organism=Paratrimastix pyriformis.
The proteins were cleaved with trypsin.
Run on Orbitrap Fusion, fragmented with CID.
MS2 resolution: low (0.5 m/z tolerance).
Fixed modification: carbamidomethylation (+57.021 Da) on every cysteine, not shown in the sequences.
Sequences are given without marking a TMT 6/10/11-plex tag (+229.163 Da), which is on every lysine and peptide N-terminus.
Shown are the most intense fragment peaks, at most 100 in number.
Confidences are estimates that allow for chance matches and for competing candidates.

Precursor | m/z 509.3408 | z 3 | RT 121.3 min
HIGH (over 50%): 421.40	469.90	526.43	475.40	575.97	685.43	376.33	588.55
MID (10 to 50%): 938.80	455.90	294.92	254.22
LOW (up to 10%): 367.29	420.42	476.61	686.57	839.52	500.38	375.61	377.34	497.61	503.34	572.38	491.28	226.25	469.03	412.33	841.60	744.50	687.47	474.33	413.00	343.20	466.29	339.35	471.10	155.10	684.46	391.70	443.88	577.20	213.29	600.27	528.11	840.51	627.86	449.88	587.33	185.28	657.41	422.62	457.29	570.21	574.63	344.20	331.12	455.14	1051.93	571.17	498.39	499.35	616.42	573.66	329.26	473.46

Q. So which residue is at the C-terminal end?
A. It is lysine (K).

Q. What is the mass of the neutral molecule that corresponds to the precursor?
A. That works out to 1525.001 Da: (m/z − 1.00728) × 3.

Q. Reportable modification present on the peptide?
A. No, nothing to report.

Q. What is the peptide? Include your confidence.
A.
1. TLAGIPGVIVK (99%)

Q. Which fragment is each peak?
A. y3^2 294.92, b5^2 343.20, y1 376.33, y1 13C 377.34, b7^2 420.42, y6^2 421.40, b8^2 469.90, y2 475.40, parent-H2O^3 503.34, b9^2 526.43, b4 572.38, b10^2 575.97, y3 588.55, b5 685.43, b5 13C 686.57, y5 744.50, b7 839.52, b7 13C 840.51, y6 841.60, b8 938.80

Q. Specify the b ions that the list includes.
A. b4, b5, b7, b8, b9 and b10.